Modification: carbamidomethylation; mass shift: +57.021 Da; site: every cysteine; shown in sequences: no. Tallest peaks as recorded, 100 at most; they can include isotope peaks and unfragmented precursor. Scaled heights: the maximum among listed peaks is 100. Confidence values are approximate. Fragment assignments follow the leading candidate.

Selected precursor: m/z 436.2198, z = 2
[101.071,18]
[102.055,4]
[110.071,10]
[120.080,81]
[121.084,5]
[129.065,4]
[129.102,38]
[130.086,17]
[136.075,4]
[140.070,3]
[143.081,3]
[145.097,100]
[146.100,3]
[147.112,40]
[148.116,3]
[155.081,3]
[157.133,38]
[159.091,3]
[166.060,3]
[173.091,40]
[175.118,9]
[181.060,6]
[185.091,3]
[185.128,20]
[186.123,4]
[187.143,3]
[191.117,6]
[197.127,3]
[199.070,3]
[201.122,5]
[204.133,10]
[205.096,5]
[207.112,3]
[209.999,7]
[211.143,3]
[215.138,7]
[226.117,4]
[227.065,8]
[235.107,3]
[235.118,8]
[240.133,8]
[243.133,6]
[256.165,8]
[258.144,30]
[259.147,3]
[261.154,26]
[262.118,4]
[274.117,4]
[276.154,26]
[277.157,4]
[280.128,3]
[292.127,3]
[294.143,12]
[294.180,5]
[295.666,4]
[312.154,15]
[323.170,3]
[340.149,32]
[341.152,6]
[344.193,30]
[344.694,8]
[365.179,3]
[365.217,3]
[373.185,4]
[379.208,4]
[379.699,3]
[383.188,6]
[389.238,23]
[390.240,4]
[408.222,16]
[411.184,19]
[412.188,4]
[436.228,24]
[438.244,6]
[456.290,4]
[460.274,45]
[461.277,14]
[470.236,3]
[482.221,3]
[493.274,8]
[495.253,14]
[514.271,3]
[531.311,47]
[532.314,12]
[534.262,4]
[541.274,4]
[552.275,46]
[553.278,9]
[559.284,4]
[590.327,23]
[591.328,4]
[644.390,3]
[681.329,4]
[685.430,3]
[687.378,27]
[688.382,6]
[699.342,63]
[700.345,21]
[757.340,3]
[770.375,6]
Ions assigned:
147.11 y1
204.13 y2
261.15 y3
408.22 y4
495.25 y5
552.28 y6
699.34 y7
770.38 y8
173.09 b2
129.10 y1-H2O
130.09 y1-NH3
186.12 y2-H2O
534.26 y6-H2O
681.33 y7-H2O
155.08 b2-H2O
145.10 a2
262.12 FGG internal
274.12 FGS-H2O internal
292.13 FGS internal
120.08 immonium F
121.08 immonium F isotope
146.10 a2 isotope
148.12 y1 isotope
553.28 y6 isotope
700.35 y7 isotope
Best hit: TAFGSFGGK
Chance of being right: 99%
PTMs: none | Elemental formula: C40H58N10O12 | Calculated mass: 870.4236 Da | Precursor error: +1.7 ppm | Explained intensity: 44% | Bonds covered: 8 of 8 | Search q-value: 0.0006 | Source protein: 3-ketoacyl-CoA thiolase, mitochondrial-like (LOC116307168, A0A6P8J7X2) | Residues whose order the peaks leave open: none

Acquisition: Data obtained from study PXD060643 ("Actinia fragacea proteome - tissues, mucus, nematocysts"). The sample analysed here came from Actinia fragacea. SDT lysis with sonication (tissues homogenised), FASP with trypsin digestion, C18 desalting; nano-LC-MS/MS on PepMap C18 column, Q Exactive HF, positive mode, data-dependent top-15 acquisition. Sample conditions: extract: SDT buffer protein extract, trypsin digest. For digestion, trypsin was used. The instrument was Q Exactive HF.